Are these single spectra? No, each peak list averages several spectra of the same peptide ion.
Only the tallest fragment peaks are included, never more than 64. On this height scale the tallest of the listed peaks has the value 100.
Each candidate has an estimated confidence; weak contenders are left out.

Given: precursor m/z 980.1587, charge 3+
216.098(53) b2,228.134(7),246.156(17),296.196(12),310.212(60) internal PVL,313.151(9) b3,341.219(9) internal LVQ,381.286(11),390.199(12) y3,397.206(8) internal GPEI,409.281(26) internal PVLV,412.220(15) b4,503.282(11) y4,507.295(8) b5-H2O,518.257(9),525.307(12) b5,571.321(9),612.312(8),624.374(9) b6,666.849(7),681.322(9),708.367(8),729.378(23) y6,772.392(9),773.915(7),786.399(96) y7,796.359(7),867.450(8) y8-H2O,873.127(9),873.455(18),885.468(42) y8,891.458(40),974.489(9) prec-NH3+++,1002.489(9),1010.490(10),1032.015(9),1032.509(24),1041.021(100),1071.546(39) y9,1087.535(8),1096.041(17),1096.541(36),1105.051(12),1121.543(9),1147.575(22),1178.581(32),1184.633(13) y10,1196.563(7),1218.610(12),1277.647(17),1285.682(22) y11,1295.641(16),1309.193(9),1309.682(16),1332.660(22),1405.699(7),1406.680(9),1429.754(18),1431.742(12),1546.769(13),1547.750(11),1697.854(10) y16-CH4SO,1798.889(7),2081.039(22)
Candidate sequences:
1. SQPVLVQPGQT[+42.0106]GAM[+15.9949]NSTLWVGPEIQDK [secure, 99%]
Modifications: acetylation on T11 and oxidation on M14; Chemical formula: C128H204N34O43S; Monoisotopic mass: 2937.4542 Da; Intensity explained: 42%; Bonds covered: 13 of 26; From protein: Membrane protein insertase YidC (yidC, P25714); Species: Escherichia coli

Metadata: The sample material stems from Escherichia coli. Precursor fragmentation: HCD.